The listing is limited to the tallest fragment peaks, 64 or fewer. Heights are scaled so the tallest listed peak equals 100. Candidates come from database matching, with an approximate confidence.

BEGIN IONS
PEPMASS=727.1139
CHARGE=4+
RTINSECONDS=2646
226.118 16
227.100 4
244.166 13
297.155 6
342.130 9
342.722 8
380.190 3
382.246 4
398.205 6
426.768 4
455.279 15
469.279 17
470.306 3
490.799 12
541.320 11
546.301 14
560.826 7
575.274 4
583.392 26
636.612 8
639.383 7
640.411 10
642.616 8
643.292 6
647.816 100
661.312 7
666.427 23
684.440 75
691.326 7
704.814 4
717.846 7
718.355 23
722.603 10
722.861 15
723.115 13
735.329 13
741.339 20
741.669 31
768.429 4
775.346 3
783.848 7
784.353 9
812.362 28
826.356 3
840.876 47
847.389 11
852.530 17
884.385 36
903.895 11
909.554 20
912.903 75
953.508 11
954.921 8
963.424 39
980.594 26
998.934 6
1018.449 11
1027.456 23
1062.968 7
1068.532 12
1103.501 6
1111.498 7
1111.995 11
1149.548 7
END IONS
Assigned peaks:
- y4, 546.301
- y7 +GED, 847.389
- y10 +SSK, 1149.548
- y10^2, 575.274
- y12^2 +GD, 661.312
- y13^2 +S, 704.814
- y15^2 +GT, 783.848
- y16^2 +G, 812.362
- y17^2 +G, 840.876
- y18^2 +S, 884.385
- y19^2 +G, 912.903
- y20^2 +T, 963.424
- y20^3, 642.616
- y21^2 +A, 998.934
- y22^2 +G, 1027.456
- y23^2 +A, 1062.968
- y24^2 +P, 1111.498
- y24^3, 741.339
- b4, 470.306
- b5 +L, 583.392
- b6 +T, 684.440
- b6^2, 342.722
- b8 +PA, 852.530
- b8^2, 426.768
- b9 +G, 909.554
- b9^2, 455.279
- b10 +A, 980.594
- b10^2, 490.799
- b11^2 +T, 541.320
- y15-17^2, 775.346
- y19-18^2, 903.895
- y20-17^2, 954.921
- y22-18^2, 1018.449
- b6-18, 666.427
- b7-18^2, 382.246
- b12-18^2, 560.826
- p-18^4, 722.603
- p-17^4, 722.861
- int PAG, 226.118
- int PAGA, 297.155
- int PAGAT, 398.205
- p-17^4 M+1, 723.115
- y24^3 M+1, 741.669
- y15^2 M+1, 784.353
- y24^2 M+1, 1111.995
Call: RVTLLTPAGATGSGGGTSGDSSKGEDKQDR
Probability: 99%
Precursor mass error: +3.2 ppm
Taxon: Homo sapiens
Residues the ladder does not order: R1-L4, G16-T17, G19-D20, S21-K23, G24-D26, K27-R30

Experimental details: The sample was sourced from Homo sapiens. Sample details: strain: HEK293T; material: cells. The peptides come from proteins digested with trypsin. Fragmentation method: HCD.